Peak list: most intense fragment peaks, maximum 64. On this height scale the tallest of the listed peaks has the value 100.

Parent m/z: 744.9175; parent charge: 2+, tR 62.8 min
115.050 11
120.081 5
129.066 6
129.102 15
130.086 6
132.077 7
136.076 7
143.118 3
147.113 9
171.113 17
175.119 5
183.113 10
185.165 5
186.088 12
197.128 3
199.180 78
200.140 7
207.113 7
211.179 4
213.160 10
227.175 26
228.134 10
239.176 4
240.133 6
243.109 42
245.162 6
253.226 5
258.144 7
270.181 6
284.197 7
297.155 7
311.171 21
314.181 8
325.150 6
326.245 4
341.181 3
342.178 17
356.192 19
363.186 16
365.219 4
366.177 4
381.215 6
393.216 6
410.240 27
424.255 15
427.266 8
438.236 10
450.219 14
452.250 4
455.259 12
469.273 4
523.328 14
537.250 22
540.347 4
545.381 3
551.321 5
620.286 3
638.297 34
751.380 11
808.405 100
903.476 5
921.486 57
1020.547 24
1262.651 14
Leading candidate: LLGGQVIGLTSSSEK
Match probability: 99%
Not ruled out: none found
Mods: none; Elemental formula: C64H113N17O23; Calculated monoisotopic mass: 1487.8195 Da; Share of listed intensity explained: 72%; Bonds covered: 11 of 14; Taxon: Priestia megaterium; Precursor neutral mass: 1487.820 Da; Residues whose order the peaks leave open: G4-Q5, S13-E14
Peak assignments: y1 = 147.11, y3 = 363.19, y4 = 450.22, y5 = 537.25, y6 = 638.30, y7 = 751.38, y8 = 808.41, y9 = 921.49, y10 = 1020.55, y13 = 1262.65, b2 = 227.18, b3 = 284.20, b5 = 469.27, y1-H2O = 129.10, y1-NH3 = 130.09, y2-H2O = 258.14, y6-H2O = 620.29, y9-H2O = 903.48, b5-NH3 = 452.25, b6-NH3 = 551.32, a2 = 199.18, int GG = 115.05, int LG-CO = 143.12, int LG = 171.11, int VI-CO = 185.17, int GQ = 186.09, int QV-CO = 200.14, int VI = 213.16, int QV = 228.13, int GGQ = 243.11, int VIG = 270.18, int GGQV = 342.18, int LGGQ = 356.19

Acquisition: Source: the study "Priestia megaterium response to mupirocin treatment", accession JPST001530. organism=Priestia megaterium NBRC 15308 = ATCC 14581. Sample details: strain: NBRC 15308 (ATCC 14581). The proteins had been digested by trypsin. MS used: Q Exactive.